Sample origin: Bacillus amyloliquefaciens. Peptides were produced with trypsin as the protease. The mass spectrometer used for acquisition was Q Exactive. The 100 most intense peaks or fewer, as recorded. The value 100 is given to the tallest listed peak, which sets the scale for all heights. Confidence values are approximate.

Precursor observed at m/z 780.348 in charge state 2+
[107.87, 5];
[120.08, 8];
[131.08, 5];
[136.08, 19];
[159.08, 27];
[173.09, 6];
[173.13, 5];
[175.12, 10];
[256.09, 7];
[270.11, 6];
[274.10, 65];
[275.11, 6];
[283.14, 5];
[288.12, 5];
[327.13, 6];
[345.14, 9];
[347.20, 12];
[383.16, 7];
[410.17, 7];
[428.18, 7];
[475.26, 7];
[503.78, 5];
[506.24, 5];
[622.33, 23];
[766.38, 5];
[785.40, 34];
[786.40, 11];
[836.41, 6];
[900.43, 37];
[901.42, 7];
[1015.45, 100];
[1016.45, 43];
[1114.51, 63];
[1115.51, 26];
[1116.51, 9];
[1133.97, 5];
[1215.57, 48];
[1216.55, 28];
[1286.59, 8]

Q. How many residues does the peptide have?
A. Its length is 14 residues.

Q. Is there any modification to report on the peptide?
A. No modifications to list.

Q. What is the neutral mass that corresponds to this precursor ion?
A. 1558.681 Da [(m/z − 1.00728) × 2].

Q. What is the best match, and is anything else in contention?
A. TGDATVDDYFQTAR
Match confidence: 99%

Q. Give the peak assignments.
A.
- 120.08: immonium F
- 131.08: a2
- 136.08: immonium Y
- 159.08: b2
- 173.09: int(AT)
- 175.12: y1
- 256.09: b3-H2O
- 270.11: int(DAT-H2O)
- 274.10: b3
- 275.11: b3 isotope
- 288.12: int(DAT)
- 327.13: b4-H2O
- 345.14: b4
- 347.20: y3
- 428.18: b5-H2O
- 475.26: y4
- 622.33: y5
- 785.40: y6
- 786.40: y6 isotope
- 900.43: y7
- 1015.45: y8
- 1016.45: y8 isotope
- 1114.51: y9
- 1115.51: y9 isotope
- 1116.51: y9 2nd isotope
- 1215.57: y10
- 1286.59: y11

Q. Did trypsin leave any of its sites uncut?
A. No.

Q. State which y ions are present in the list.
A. y1, y3, y4, y5, y6, y7, y8, y9, y10 and y11.

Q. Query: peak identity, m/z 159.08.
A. You are looking at b2 at m/z 159.08, which corresponds to the first 2 residues (TG), charge 1+.